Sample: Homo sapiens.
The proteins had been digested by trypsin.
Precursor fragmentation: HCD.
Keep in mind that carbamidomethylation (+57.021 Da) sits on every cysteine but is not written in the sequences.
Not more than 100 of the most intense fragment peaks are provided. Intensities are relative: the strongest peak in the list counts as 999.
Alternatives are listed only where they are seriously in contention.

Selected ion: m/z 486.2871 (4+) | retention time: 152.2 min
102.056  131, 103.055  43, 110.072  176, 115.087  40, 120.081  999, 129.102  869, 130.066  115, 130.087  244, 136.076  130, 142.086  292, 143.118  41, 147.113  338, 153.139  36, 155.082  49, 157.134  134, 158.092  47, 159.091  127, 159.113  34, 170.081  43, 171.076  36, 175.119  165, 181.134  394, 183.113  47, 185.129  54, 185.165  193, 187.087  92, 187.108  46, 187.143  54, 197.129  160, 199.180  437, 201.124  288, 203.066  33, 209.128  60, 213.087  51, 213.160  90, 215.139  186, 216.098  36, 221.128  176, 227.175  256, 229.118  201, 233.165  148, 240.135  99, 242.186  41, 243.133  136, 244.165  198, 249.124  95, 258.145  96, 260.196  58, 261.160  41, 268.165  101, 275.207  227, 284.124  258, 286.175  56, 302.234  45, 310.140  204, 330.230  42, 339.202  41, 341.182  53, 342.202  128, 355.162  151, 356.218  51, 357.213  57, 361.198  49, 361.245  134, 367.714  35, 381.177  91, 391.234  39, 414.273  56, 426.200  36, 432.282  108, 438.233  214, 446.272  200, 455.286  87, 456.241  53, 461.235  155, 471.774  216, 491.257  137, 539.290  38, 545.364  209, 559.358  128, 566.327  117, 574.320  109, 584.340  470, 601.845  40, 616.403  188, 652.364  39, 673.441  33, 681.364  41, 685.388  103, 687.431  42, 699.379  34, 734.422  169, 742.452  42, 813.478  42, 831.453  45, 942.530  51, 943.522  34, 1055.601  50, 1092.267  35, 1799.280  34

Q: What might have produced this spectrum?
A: ILVELATFLEKTPPDKK
Certainty: 99%
Other possibilities: none close

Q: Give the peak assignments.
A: 102.056 = immonium E, 120.081 = immonium F, 129.102 = y1-H2O, 130.087 = y1-NH3, 147.113 = y1, 187.108 = y3-NH3^2+, 199.180 = a2, 227.175 = b2, 268.165 = internal-LAT-H2O, 275.207 = y2, 286.175 = internal-LAT, 310.140 = internal-PPD, 341.182 = internal-PDK, 342.202 = internal-LVE, 438.233 = internal-PPDK, 455.286 = b4, 456.241 = internal-EKTP, 471.774 = y8^2+, 566.327 = y5-H2O, 584.340 = y5, 601.845 = y10^2+, 652.364 = y11^2+, 685.388 = y6, 813.478 = y7, 942.530 = y8, 1055.601 = y9

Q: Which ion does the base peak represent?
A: The ion immonium F gives the peak at m/z 120.081; it corresponds to the immonium ion of phenylalanine.